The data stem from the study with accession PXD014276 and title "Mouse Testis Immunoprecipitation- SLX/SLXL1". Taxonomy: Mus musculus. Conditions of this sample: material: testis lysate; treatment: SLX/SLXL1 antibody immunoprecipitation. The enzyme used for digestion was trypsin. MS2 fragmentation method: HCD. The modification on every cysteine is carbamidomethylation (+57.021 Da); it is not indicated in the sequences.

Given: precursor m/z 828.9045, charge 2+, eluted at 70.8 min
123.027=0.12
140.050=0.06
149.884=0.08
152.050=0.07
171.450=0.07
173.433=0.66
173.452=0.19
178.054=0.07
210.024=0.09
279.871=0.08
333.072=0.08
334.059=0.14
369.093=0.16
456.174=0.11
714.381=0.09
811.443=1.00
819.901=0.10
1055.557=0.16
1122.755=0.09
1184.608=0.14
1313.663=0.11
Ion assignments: 714.381 -> y7 | 811.443 -> y8 +P | 1055.557 -> y10 +ML | 1184.608 -> y11 +E | 1313.663 -> y12 +E | 456.174 -> b4-17 | 819.901 -> parent-18^2
Shortlist:
* QSQEEMLPSGPAVQR: very likely, 90%
Modifications: none
Chemical formula: C68H113N21O25S
Theoretical neutral mass: 1655.7937 Da
Error: +0.4 ppm
Bonds covered: 5 of 14
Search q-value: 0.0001
Organism: Mus musculus
Neutral mass: 1655.794 Da
Order not fixed by the main ion series: Q1-Q3, M6-L7, S9-R15